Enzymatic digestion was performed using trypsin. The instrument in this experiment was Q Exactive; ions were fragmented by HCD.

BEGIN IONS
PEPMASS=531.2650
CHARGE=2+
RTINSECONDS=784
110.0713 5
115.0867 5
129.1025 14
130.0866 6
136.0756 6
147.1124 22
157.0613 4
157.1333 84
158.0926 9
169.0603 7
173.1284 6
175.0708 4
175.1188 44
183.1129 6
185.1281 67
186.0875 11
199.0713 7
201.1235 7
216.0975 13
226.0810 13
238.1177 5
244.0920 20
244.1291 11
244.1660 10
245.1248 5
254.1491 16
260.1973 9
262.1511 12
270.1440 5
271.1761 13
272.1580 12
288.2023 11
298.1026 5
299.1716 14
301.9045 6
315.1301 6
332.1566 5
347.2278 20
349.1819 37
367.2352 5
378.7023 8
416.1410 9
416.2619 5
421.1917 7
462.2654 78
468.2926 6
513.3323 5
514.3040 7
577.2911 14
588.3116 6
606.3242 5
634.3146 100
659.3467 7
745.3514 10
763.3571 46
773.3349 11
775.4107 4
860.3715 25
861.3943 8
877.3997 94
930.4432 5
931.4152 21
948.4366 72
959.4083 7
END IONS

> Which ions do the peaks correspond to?
- 175.1188: y1 +R
- 262.1511: y2 +S
- 349.1819: y3 +S
- 462.2654: y4 +I
- 577.2911: y5 +D
- 634.3146: y6 +G
- 763.3571: y7 +E
- 877.3997: y8 +N
- 948.4366: y9 +A
- 185.1281: b2 +IA
- 299.1716: b3 +N
- 158.0926: y1-NH3
- 245.1248: y2-NH3
- 332.1566: y3-NH3
- 745.3514: y7-H2O
- 860.3715: y8-NH3
- 931.4152: y9-NH3
- 157.1333: a2
- 271.1761: a3
- 157.0613: SS-H2O internal
- 173.1284: IS-CO internal
- 175.0708: SS internal
- 183.1129: IS-H2O internal
- 186.0875: AN internal
- 201.1235: IS internal
- 216.0975: NE-CO internal
- 226.0810: NE-H2O internal
- 244.0920: NE internal
- 315.1301: ANE internal
- 416.1410: NEGD internal

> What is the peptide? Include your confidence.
{"IANEGDISSR": "99%"}